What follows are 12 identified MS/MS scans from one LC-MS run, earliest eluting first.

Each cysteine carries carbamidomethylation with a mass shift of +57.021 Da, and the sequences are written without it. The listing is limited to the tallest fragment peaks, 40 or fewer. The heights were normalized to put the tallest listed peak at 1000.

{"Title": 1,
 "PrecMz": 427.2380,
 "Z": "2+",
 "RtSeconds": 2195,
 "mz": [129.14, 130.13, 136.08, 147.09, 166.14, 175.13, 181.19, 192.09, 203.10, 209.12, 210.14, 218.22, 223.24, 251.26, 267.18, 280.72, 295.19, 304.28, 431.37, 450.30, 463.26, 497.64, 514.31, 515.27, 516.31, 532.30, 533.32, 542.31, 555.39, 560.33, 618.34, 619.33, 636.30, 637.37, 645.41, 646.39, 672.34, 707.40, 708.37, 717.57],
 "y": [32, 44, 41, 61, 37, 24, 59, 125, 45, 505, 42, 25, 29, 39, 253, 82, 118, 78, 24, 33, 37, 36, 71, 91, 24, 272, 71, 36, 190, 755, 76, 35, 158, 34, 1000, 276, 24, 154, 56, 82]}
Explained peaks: 129.14 -> y1-H2O; 130.13 -> y1-NH3; 147.09 -> y1; 181.19 -> a2; 192.09 -> b2-NH3; 209.12 -> b2; 218.22 -> y2; 304.28 -> b3-H2O; 450.30 -> b4; 514.31 -> y4-H2O; 515.27 -> y4-NH3; 516.31 -> y4-NH3 isotope; 532.30 -> y4; 533.32 -> y4 isotope; 618.34 -> b5-H2O; 636.30 -> b5; 637.37 -> b5 isotope; 645.41 -> y5; 646.39 -> y5 isotope; 707.40 -> b6; 708.37 -> b6 isotope
Best candidate: AHIQWAK
Estimated confidence: confident, 99%
Other contenders: n/a
Error: +1.0 ppm

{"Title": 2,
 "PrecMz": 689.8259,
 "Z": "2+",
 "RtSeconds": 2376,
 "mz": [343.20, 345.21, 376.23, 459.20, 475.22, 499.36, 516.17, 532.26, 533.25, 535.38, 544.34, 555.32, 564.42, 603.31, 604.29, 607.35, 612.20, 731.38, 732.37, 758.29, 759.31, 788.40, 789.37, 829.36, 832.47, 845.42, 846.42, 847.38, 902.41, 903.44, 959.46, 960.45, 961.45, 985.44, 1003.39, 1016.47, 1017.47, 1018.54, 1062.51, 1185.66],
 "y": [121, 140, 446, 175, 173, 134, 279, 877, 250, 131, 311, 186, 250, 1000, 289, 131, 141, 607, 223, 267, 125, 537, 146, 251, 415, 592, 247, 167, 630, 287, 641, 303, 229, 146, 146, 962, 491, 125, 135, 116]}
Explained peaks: 345.21 -> b4-H2O; 376.23 -> y3; 459.20 -> b6-H2O; 475.22 -> y4; 516.17 -> b7-H2O; 532.26 -> y5; 533.25 -> y5 isotope; 535.38 -> y14-H2O++; 544.34 -> y14++; 603.31 -> y6; 604.29 -> y6 isotope; 607.35 -> y16-H2O++; 731.38 -> y8; 732.37 -> y8 isotope; 758.29 -> b11-H2O; 759.31 -> b11-H2O isotope; 788.40 -> y9; 789.37 -> y9 isotope; 829.36 -> b12-H2O; 845.42 -> y10; 846.42 -> y10 isotope; 847.38 -> b12; 902.41 -> y11; 903.44 -> y11 isotope; 959.46 -> y12; 960.45 -> y12 isotope; 985.44 -> b14-H2O; 1003.39 -> b14; 1016.47 -> y13; 1017.47 -> y13 isotope
Best candidate: FGSAGGGGGGAAGVNSR
Estimated confidence: confident, 99%
Other contenders: n/a
Error: -0.9 ppm

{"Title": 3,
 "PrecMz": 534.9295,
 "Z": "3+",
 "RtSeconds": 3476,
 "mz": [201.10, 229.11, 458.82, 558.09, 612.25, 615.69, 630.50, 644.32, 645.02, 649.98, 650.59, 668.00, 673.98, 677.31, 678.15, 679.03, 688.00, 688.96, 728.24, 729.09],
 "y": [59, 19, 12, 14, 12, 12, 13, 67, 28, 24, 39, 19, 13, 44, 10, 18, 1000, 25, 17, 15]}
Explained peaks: 201.10 -> a2; 644.32 -> y11++; 650.59 -> b12++; 688.00 -> y12++
Best candidate: DISGDQIDENVNRK
Estimated confidence: probable, 90%
Other contenders: n/a
Error: +1.3 ppm

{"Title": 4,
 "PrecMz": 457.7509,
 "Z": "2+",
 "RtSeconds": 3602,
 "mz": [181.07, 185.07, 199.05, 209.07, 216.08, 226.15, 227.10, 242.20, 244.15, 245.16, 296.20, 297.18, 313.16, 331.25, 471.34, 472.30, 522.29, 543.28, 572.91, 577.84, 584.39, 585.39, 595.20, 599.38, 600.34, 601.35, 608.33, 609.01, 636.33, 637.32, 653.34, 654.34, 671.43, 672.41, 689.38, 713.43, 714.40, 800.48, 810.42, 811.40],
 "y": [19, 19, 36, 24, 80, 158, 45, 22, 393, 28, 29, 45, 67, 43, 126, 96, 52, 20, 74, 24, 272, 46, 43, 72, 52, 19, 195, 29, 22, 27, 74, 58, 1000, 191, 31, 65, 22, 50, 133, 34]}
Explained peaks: 216.08 -> a2; 226.15 -> b2-H2O or y2-H2O; 244.15 -> y2 or b2; 313.16 -> b3-H2O; 331.25 -> b3; 471.34 -> y4; 584.39 -> y5; 585.39 -> y5 isotope; 671.43 -> y6; 672.41 -> y6 isotope; 800.48 -> y7
Best candidate: NESINLPK
Estimated confidence: confident, 99%
Other contenders: n/a
Error: +0.4 ppm

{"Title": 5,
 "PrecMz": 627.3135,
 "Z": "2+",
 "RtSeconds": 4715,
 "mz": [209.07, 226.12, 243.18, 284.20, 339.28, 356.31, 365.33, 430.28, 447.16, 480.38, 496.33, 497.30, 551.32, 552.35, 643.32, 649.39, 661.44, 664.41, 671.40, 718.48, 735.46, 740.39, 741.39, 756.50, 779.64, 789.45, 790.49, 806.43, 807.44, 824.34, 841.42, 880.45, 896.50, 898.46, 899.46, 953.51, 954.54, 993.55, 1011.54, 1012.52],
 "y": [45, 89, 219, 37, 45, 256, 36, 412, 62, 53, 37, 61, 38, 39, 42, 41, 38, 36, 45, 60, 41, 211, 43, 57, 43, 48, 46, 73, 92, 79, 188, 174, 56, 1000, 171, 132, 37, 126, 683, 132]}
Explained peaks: 226.12 -> b2-NH3; 243.18 -> b2; 339.28 -> b3-NH3; 356.31 -> b3; 430.28 -> y4; 496.33 -> b5-H2O; 497.30 -> b5-NH3; 643.32 -> b6-H2O; 661.44 -> b6; 740.39 -> y6; 741.39 -> y6 isotope; 806.43 -> b7-H2O; 807.44 -> b7-NH3; 841.42 -> y7; 880.45 -> y8-H2O; 898.46 -> y8; 899.46 -> y8 isotope; 993.55 -> y9-H2O; 1011.54 -> y9; 1012.52 -> y9 isotope
Best candidate: NQIGTFYPADK
Estimated confidence: confident, 99%
Other contenders: n/a
Error: +2.9 ppm

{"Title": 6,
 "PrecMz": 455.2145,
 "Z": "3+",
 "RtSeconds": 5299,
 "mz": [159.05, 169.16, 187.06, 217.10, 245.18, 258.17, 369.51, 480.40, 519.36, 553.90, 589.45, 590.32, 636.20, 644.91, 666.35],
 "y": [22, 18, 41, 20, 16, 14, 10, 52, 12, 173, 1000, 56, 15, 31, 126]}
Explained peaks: 159.05 -> a2; 187.06 -> b2; 258.17 -> b3; 480.40 -> y8++; 553.90 -> y9++; 589.45 -> y10++; 644.91 -> y11-H2O++
Best candidate: GEAFDAHNFLDK
Estimated confidence: probable, 90%
Other contenders: n/a
Error: +0.9 ppm

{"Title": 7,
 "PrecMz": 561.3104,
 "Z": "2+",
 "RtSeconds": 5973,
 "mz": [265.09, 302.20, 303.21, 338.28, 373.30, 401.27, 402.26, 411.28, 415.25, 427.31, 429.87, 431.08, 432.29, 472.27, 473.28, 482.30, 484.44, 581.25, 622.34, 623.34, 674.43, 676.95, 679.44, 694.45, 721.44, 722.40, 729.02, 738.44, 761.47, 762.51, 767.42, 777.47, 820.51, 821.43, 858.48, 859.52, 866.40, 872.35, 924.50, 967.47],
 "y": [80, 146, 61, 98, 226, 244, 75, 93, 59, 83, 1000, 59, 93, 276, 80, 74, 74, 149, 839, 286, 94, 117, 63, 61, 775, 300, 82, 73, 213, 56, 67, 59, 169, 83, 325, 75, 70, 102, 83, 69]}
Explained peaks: 302.20 -> b3; 338.28 -> y2; 373.30 -> a4; 401.27 -> b4; 402.26 -> b4 isotope; 482.30 -> b5-H2O; 484.44 -> y8++; 622.34 -> y5; 623.34 -> y5 isotope; 721.44 -> y6; 722.40 -> y6 isotope; 767.42 -> b8-NH3; 820.51 -> y7; 821.43 -> y7 isotope; 967.47 -> y8
Best candidate: GPFVVGNIYR
Estimated confidence: confident, 99%
Other contenders: n/a
Error: +3.0 ppm

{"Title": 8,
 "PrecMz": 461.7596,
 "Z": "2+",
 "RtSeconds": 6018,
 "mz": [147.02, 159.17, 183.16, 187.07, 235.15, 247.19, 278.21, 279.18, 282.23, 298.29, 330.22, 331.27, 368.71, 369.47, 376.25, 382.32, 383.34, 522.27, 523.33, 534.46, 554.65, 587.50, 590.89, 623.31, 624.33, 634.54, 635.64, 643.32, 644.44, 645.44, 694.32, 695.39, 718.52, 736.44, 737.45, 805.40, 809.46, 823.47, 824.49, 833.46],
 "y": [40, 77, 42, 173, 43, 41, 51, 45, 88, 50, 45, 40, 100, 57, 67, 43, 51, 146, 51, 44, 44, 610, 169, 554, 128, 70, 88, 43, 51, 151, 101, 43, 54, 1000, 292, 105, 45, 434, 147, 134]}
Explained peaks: 147.02 -> y1; 159.17 -> a2; 187.07 -> b2; 278.21 -> y2; 282.23 -> b3-H2O; 368.71 -> y6++; 383.34 -> b4-H2O; 522.27 -> y4; 523.33 -> y4 isotope; 623.31 -> y5; 624.33 -> y5 isotope; 645.44 -> b6; 718.52 -> y6-H2O; 736.44 -> y6; 737.45 -> y6 isotope; 805.40 -> y7-H2O; 823.47 -> y7; 824.49 -> y7 isotope
Best candidate: VSLTLMMK
Estimated confidence: confident, 99%
Other contenders: n/a
Error: +2.1 ppm

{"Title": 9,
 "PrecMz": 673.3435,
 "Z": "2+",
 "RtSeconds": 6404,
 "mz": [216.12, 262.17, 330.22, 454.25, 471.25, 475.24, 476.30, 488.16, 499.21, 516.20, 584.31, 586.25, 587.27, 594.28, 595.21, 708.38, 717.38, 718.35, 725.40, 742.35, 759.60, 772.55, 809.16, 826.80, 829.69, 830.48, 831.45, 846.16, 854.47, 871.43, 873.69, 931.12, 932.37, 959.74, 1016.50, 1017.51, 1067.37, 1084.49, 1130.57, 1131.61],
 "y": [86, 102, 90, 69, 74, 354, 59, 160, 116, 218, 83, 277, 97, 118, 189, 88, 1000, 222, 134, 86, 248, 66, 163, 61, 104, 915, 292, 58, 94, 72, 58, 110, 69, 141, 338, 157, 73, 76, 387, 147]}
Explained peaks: 216.12 -> b2; 262.17 -> y2; 330.22 -> b3; 475.24 -> y4; 476.30 -> y4 isotope; 488.16 -> a4; 499.21 -> b4-NH3; 516.20 -> b4; 586.25 -> y5-H2O; 717.38 -> y6; 718.35 -> y6 isotope; 725.40 -> b6-NH3; 742.35 -> b6; 830.48 -> y7; 831.45 -> y7 isotope; 854.47 -> b7-NH3; 871.43 -> b7; 1016.50 -> y8; 1017.51 -> y8 isotope; 1067.37 -> b9-NH3; 1084.49 -> b9; 1130.57 -> y9; 1131.61 -> y9 isotope
Best candidate: TNNWLLENVDK
Estimated confidence: confident, 99%
Other contenders: n/a
Error: +3.8 ppm

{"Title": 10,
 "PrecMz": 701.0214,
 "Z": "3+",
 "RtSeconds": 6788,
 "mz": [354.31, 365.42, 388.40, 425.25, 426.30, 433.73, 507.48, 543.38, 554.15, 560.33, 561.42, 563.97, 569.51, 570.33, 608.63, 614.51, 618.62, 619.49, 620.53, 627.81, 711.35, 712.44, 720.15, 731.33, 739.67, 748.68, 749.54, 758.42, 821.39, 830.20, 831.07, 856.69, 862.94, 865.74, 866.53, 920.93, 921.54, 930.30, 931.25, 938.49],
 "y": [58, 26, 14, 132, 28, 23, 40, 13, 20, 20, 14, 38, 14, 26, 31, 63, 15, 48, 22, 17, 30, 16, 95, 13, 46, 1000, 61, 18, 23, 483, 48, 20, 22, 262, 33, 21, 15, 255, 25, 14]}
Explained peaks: 365.42 -> y6++; 425.25 -> b4-H2O; 426.30 -> b4-H2O isotope; 433.73 -> y7++; 507.48 -> y8++; 563.97 -> y9++; 720.15 -> y12++; 748.68 -> y13++; 830.20 -> y14++; 865.74 -> y15++; 930.30 -> y16++
Best candidate: ELEAYGIAQIFHPEDGRR
Estimated confidence: confident, 99%
Other contenders: n/a
Error: +1.7 ppm

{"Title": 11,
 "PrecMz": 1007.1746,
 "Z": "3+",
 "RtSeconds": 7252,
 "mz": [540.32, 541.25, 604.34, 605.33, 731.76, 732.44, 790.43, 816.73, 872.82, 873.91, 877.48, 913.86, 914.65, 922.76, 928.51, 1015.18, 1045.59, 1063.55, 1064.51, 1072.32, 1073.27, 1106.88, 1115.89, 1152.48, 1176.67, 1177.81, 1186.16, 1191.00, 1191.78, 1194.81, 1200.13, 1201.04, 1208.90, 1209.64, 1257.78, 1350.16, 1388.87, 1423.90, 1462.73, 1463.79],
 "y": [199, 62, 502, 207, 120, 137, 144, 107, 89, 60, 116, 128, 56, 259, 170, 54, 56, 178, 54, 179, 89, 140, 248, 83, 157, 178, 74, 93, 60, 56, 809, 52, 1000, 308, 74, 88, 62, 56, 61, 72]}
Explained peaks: 604.34 -> y5; 605.33 -> y5 isotope; 790.43 -> y6; 816.73 -> b16++; 872.82 -> b17++; 877.48 -> y7; 922.76 -> b18++; 1045.59 -> y9-H2O; 1063.55 -> y9; 1064.51 -> y9 isotope; 1072.32 -> b21++; 1106.88 -> b22-H2O++; 1115.89 -> b22++; 1176.67 -> y10; 1208.90 -> b23++; 1350.16 -> b26++
Best candidate: LLTNEGQEIHGPGEGVLVIADSWPGQM(ox)R
Estimated confidence: probable, 90%
Other contenders: n/a
Error: +5.0 ppm

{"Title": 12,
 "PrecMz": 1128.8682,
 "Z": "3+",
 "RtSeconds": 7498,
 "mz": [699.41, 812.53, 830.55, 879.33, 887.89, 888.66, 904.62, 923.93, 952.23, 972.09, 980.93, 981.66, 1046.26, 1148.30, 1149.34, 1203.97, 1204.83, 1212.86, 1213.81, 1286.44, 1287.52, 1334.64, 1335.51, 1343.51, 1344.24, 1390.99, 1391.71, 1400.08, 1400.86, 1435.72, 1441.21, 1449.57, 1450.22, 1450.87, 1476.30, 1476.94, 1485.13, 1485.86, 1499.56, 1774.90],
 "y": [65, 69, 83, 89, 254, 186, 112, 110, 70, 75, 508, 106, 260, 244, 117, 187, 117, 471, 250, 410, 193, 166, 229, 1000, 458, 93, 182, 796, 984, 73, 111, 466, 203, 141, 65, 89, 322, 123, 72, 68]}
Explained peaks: 830.55 -> y16-H2O++; 879.33 -> y17-H2O++ or y17-NH3++; 887.89 -> y17++; 904.62 -> y8; 923.93 -> y18++; 952.23 -> y19++; 980.93 -> y20++; 1046.26 -> y21++; 1148.30 -> y23++; 1212.86 -> y24++; 1286.44 -> y25++; 1343.51 -> y26++; 1400.08 -> y27++; 1435.72 -> y14; 1449.57 -> y28++; 1485.13 -> y29++; 1499.56 -> b29++; 1774.90 -> y17
Best candidate: MGDIAVINFEGFMGGAPLENGSGTDHHLELGAK
Estimated confidence: probable, 90%
Other contenders: n/a
Error: -2.6 ppm

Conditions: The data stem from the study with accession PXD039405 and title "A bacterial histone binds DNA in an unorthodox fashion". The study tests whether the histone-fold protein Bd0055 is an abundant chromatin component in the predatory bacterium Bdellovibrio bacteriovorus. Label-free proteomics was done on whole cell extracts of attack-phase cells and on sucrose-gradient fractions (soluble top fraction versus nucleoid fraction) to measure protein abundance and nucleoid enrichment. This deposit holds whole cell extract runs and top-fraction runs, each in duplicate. Whole cell extracts or sucrose-gradient fractions digested with LysC/trypsin (iST PreOmics kit); nano-LC C18 with DMSO/formic acid gradients; data-dependent positive mode on Q Exactive (HCD) or LTQ Orbitrap Velos (CID); MaxQuant label-free quantification. Sample conditions: organism: Bdellovibrio bacteriovorus; material: cells; extract: sucrose gradient top fraction (soluble cytosolic proteins); method: LTQ Orbitrap Velos, CID, 120 min stepped gradient. Proteolysis was carried out with trypsin. Fragmentation: CID. Expect fragment mass errors of up to 0.5 m/z.